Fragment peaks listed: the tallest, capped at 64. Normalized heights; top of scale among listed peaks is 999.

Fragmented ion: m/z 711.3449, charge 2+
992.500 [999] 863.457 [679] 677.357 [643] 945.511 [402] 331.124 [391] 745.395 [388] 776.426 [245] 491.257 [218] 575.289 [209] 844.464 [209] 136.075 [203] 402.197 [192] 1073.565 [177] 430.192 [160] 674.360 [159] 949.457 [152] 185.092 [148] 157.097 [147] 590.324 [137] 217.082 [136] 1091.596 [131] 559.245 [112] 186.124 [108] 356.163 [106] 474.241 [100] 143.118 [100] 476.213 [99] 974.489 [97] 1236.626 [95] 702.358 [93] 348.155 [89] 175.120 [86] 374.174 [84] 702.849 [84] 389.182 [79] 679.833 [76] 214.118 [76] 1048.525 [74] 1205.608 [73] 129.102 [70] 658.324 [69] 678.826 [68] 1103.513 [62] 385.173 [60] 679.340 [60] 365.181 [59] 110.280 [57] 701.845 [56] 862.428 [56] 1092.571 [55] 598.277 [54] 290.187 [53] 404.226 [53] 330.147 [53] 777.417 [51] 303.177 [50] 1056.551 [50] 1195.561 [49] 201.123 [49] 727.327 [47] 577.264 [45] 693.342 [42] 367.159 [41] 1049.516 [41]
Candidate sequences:
- TDNVESVSVSTAGR (0.99)
Mods: none
Formula: C56H96N18O25
Calculated mass: 1420.6794 Da
Precursor mass error: -2.9 ppm
Peak identities: 175.120 = y1; 303.177 = y3; 404.226 = y4; 491.257 = y5; 590.324 = y6; 677.357 = y7; 776.426 = y8; 863.457 = y9; 992.500 = y10; 1205.608 = y12; 217.082 = b2; 331.124 = b3; 430.192 = b4; 974.489 = y10-H2O; 1073.565 = y11-H2O; 727.327 = b7-H2O; 402.197 = a4; 186.124 = int(NV-CO); 214.118 = int(NV)
Looks chimeric with: SPYQTVAVTGNQR [z=2] - 185.092 = b2; 348.155 = b3; 474.241 = y4; 476.213 = b4; 575.289 = y5; 577.264 = b5; 674.360 = y6; 745.395 = y7; 844.464 = y8; 945.511 = y9; 1236.626 = y11

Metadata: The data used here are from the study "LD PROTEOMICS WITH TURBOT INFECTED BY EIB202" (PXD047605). Organism of origin: Scophthalmus maximus. Turbot were injected intraperitoneally with PBS, live Edwardsiella piscicida EIB202, or inactivated EIB202 to test how immune stimulation changes the liver lipid droplet proteome. Liver lipid droplets were isolated 48 hours after injection and analysed by label-free quantitative proteomics. The sample: material: liver lipid droplets; time: 48 hours post-injection; treatment: PBS injection (control). The protease here was trypsin. Spectra were acquired by HCD fragmentation; the instrument was Q Exactive HF.